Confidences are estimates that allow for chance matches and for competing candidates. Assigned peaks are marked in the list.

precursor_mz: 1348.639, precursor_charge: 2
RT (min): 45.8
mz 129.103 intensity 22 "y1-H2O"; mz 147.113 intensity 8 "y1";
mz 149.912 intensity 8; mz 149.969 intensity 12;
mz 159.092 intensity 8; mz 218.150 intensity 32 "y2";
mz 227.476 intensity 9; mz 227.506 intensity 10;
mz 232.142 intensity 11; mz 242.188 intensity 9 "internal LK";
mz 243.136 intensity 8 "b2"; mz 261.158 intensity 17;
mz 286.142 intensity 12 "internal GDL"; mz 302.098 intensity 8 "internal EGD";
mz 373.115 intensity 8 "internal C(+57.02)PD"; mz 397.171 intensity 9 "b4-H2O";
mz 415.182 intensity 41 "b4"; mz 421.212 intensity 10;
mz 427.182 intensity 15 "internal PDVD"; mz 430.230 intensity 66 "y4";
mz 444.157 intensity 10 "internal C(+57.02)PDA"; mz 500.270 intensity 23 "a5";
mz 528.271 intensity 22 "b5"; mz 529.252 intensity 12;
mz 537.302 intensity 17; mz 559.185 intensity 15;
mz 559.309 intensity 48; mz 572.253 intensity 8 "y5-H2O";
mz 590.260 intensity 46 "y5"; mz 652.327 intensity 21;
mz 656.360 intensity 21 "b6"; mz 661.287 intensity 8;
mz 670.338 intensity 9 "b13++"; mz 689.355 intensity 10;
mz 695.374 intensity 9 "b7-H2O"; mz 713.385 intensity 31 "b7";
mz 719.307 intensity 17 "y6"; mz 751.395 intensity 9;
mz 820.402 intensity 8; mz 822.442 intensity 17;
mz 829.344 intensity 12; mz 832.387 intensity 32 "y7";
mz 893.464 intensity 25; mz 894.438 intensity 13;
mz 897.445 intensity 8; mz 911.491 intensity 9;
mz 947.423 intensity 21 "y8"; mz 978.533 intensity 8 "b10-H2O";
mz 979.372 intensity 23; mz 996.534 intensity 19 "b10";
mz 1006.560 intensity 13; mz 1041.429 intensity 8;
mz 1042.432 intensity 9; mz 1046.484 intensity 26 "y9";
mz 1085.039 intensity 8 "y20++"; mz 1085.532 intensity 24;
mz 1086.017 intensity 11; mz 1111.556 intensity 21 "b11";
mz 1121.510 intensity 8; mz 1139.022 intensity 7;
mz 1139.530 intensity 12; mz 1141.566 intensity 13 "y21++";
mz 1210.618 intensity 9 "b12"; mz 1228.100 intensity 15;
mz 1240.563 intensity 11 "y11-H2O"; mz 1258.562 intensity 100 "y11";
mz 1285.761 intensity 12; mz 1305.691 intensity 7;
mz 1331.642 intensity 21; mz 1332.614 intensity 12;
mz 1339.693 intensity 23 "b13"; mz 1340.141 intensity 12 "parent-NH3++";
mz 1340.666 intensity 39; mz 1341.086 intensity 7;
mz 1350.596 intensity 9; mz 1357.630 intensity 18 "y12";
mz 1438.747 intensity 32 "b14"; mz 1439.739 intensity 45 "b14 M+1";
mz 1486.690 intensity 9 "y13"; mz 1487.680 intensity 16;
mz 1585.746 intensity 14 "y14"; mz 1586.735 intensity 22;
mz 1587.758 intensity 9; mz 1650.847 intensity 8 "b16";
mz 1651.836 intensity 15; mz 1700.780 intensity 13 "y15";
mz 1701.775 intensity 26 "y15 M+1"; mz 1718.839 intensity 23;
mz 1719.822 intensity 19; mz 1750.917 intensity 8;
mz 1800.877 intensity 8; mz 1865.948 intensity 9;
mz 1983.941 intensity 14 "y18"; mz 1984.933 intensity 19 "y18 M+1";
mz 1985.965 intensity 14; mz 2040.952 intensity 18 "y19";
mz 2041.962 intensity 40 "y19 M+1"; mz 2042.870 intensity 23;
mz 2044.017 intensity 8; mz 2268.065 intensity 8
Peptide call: LEGDLKGPSVDVEVPDVDLEC(+57.02)PDAK
Posterior probability: 0.90
Modified residues: carbamidomethylation on C21; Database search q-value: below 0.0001; From protein: AHNAK nucleoprotein (AHNAK, A0A3Q1NE82); Measured neutral mass: 2695.263 Da; Order not shown by the fragments: L1-E2, G3-D4, P8-V10, P15-D16, P22-D23

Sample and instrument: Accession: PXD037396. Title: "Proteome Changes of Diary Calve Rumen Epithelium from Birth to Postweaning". Sample source (organism): Bos taurus. Digestion protease: trypsin. Run on Q Exactive HF, fragmented with HCD.